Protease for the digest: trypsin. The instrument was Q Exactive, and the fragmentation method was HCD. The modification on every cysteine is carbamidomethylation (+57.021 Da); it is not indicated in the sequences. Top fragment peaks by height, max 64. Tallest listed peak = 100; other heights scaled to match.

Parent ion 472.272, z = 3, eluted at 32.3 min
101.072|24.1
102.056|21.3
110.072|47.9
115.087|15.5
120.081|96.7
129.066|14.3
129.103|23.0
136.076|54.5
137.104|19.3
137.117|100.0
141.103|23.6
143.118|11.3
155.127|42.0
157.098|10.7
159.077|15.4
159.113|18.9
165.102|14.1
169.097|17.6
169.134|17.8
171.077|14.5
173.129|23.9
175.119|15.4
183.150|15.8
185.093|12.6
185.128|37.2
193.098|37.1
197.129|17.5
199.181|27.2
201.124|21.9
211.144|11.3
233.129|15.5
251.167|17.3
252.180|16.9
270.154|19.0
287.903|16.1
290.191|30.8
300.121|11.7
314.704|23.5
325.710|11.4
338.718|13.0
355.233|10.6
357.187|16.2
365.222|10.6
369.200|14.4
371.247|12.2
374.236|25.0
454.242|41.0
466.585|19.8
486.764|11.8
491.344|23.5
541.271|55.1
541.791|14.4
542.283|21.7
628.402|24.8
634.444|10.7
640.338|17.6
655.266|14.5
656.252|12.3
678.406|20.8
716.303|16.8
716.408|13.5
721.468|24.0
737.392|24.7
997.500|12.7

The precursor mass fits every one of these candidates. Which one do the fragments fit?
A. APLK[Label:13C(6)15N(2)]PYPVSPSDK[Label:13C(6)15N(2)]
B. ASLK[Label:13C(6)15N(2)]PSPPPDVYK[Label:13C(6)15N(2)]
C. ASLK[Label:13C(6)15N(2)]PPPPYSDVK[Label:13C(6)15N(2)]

APLK[Label:13C(6)15N(2)]PYPVSPSDK[Label:13C(6)15N(2)], candidate A. Ion types: b and y; matched: 11 for A, 2 for B and 2 for C.

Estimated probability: 99%
Fragment matches:
m/z 137.117: y(1)-H2O
m/z 541.271: y(5)
m/z 136.076: Imm-Y
m/z 155.127: y(1)
m/z 454.242: y(4)
m/z 737.392: y(7)
m/z 141.103: a(2)
m/z 678.406: b(6)
m/z 270.154: y(2)
m/z 169.097: b(2)
m/z 640.338: y(6)
m/z 357.187: y(3)
m/z 369.200: y(7)(2+)
m/z 997.500: y(9)
m/z 300.121: internal PSD